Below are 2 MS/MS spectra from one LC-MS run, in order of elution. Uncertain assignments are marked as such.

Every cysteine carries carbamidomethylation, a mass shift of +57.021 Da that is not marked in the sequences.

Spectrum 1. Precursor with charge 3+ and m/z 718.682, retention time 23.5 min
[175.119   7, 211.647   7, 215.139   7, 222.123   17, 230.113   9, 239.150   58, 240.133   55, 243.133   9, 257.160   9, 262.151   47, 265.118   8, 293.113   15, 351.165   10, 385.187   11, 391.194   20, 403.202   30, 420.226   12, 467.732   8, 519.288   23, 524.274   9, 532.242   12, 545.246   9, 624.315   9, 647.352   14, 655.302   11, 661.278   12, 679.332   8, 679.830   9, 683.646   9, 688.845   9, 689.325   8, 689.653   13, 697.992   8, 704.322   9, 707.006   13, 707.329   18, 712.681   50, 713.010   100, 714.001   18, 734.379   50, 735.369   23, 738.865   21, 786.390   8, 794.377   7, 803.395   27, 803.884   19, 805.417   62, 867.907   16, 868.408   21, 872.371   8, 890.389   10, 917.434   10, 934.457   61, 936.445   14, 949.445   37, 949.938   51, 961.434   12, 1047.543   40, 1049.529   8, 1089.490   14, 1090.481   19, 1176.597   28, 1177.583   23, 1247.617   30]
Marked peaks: 175.119 y1 +R, 262.151 y2 +S, 391.194 y3 +E, 519.288 y4 +K, 647.352 y5 +Q, 734.379 y6 +S, 805.417 y7 +A, 934.457 y8 +E, 467.732 y8^2, 1047.543 y9 +L, 524.274 y9^2, 1176.597 y10 +E, 1247.617 y11 +A, 624.315 y11^2, 738.865 y13^2 +TQ, 803.395 y14^2 +E, 867.907 y15^2 +E, 949.445 y16^2 +Y, 257.160 b2 +QK, 420.226 b3 +Y, 917.434 y8-17, 679.332 y12-18^2, 679.830 y12-17^2, 794.377 y14-18^2, 239.150 b2-18, 240.133 b2-17, 403.202 b3-17, 532.242 b4-17, 661.278 b5-17, 890.389 b7-17, 961.434 b8-17, 1089.490 b9-18, 545.246 b9-18^2, 712.681 p-18^3, 713.010 p-17^3, 215.139 int(EL-28), 230.113 int(TQ), 243.133 int(EL), 265.118 int(YE-28), 293.113 int(YE), 868.408 y15^2+i, 949.938 y16^2+i
Likeliest peptide: QKYEETQAELEASQKESR
Posterior probability: 0.99
Mods: none | Organism: Mus musculus

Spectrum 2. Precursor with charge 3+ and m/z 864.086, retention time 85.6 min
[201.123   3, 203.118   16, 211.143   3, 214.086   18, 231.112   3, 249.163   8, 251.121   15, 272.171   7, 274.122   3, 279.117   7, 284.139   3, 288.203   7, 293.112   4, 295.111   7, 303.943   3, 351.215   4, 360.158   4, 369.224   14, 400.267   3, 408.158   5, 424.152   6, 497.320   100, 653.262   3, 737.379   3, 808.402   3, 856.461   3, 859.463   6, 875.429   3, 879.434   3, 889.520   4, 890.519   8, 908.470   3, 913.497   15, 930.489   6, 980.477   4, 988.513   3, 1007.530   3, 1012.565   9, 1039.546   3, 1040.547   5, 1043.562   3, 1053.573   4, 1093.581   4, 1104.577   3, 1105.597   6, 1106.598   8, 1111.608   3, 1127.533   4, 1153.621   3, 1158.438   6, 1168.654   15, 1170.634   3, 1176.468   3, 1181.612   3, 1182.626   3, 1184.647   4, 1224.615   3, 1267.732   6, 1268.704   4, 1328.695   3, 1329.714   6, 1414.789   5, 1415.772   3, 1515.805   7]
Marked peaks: 400.267 y3 +PRK, 497.320 y4 +P, 249.163 y4^2, 856.461 y7 +MLD, 913.497 y8 +G, 1012.565 y9 +V, 1168.654 y11 +GV, 1267.732 y12 +V, 1414.789 y13 +F, 279.117 b2 +FM, 408.158 b3 +E, 1176.468 b9, 1158.438 b9-18, 251.121 a2, 293.112 int(EY), 351.215 int(PPR), 360.158 int(MLD), 424.152 int(MEY)
Likeliest peptide: FMEYEM(+15.99)DLTFVGVVGMLDPPRK
Posterior probability: 0.75
Not ruled out: FM(+15.99)EYEMDLTFVGVVGMLDPPRK [0.25]
Organism: Mus musculus

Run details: Species sampled: Mus musculus. Tissue proteins run briefly into an SDS-PAGE gel, single band excised, trypsin digested; label-free shotgun LC-MS/MS on a Q Exactive HF; Mascot search against mouse SwissProt. Peptides were produced with trypsin as the protease. Fragment spectra were generated by HCD and measured on Q Exactive HF.